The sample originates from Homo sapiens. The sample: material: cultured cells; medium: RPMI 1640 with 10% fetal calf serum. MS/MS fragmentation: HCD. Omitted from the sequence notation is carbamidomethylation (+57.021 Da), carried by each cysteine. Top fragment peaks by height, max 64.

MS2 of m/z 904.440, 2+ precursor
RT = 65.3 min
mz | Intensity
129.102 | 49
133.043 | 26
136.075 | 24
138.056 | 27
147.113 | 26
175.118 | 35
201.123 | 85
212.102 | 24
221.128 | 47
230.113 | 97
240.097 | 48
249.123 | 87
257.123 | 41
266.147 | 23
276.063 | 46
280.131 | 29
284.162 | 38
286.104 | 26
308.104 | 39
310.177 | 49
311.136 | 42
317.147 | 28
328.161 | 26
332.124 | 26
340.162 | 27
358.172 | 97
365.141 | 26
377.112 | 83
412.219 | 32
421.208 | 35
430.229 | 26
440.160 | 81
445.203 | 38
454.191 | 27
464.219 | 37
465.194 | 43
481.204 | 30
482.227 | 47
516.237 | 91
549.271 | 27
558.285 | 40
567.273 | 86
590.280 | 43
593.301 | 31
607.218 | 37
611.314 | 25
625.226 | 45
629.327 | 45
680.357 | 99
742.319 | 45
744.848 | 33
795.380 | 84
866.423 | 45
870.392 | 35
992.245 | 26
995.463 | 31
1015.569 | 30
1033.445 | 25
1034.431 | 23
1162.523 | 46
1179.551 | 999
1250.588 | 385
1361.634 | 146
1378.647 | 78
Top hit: ISTQQAPSEADLEQYK
Probability correct: 0.99
Not ruled out: none in contention
Mods: none | Elemental formula: C77H122N20O30 | Calculated mass: 1806.8636 Da | Explained intensity: 67% | Cleavages seen: 11 of 15 | Source protein: Sec1 family domain-containing protein 1 (SCFD1, Q8WVM8) | Location: 462-477 | Measured neutral mass: 1806.865 Da
What each peak is:
* 129.102 = y1-H2O
* 136.075 = imm Y
* 147.113 = y1
* 201.123 = b2
* 212.102 = int TQ-H2O
* 230.113 = int TQ
* 257.123 = int QQ
* 284.162 = b3-H2O
* 310.177 = y2
* 317.147 = int STQ
* 328.161 = int QQA
* 340.162 = int TQQ-H2O
* 358.172 = int TQQ
* 412.219 = b4-H2O
* 421.208 = y3-NH3
* 430.229 = b4
* 445.203 = int STQQ
* 549.271 = y4-H2O
* 558.285 = b5
* 567.273 = y4
* 590.280 = y10++
* 611.314 = b6-H2O
* 629.327 = b6
* 680.357 = y5
* 744.848 = y13-H2O++
* 795.380 = y6
* 866.423 = y7
* 995.463 = y8
* 1162.523 = y10-NH3
* 1179.551 = y10
* 1250.588 = y11
* 1378.647 = y12